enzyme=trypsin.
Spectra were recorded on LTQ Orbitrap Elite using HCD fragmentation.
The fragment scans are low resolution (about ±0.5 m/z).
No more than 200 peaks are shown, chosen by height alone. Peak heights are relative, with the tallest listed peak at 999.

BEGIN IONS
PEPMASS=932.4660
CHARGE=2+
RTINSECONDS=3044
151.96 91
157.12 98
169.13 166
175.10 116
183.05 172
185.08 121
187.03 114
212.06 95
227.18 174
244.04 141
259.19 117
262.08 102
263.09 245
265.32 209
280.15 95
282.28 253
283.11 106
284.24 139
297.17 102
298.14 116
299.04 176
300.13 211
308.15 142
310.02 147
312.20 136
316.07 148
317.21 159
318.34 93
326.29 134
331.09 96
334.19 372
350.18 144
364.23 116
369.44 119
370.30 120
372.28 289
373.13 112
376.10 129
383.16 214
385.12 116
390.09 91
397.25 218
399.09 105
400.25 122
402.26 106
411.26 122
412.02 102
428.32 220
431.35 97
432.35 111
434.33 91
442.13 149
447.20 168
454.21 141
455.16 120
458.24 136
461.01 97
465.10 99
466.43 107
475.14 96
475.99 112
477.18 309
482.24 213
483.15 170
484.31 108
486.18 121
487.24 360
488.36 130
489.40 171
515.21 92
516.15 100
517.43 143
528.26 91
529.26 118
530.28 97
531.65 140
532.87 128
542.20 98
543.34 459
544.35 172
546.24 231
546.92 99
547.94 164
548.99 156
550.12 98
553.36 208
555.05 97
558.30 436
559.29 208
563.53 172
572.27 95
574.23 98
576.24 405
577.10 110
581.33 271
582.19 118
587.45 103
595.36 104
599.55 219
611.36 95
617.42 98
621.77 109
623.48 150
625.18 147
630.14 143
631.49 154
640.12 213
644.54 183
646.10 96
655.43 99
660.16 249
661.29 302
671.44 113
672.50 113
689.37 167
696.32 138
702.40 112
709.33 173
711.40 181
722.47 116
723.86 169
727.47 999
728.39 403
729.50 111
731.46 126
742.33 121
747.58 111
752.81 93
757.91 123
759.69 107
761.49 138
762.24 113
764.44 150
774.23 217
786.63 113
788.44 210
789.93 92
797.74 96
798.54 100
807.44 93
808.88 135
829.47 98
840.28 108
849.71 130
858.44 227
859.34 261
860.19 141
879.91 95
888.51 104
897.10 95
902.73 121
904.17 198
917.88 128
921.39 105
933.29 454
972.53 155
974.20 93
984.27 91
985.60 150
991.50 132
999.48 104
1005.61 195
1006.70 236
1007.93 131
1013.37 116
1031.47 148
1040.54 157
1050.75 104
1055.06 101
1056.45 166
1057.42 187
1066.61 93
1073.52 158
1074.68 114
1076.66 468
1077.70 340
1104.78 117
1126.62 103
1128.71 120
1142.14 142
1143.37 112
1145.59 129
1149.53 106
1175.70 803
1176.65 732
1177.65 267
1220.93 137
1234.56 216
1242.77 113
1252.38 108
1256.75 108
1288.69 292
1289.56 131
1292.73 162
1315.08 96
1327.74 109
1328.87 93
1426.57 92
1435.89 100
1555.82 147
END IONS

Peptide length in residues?
Residue count: 17.

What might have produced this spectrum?
ELM(+15.99)DAIVAFMPSPEAVK
Reliability: confident, 99%
Other candidates: nothing close

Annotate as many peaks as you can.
[(317.21, "y3+"), (543.34, "y5+"), (727.47, "y7+"), (858.44, "y8+"), (1005.61, "y9+"), (1076.66, "y10+"), (1175.70, "y11+"), (1288.69, "y12+"), (576.24, "b5+"), (689.37, "b6+"), (788.44, "b7+"), (1234.56, "b11+"), (428.32, "y4-H2O+"), (487.24, "b4-H2O+"), (558.30, "b5-H2O+"), (477.18, "a4+"), (488.36, "b4-H2O+ M+1"), (544.35, "y5+ M+1"), (559.29, "b5-H2O+ M+1"), (577.10, "b5+ M+1"), (728.39, "y7+ M+1"), (1077.70, "y10+ M+1"), (1176.65, "y11+ M+1"), (1289.56, "y12+ M+1")]

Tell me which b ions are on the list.
b5, b6, b7 and b11.

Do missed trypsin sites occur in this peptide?
No missed sites.

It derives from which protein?
Elongation factor G (Ccel_2879, B8I873, Ruminiclostridium cellulolyticum), residues 265 to 281.

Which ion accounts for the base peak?
m/z 727.47 is y7+: the last 7 residues (PSPEAVK), charge 1+.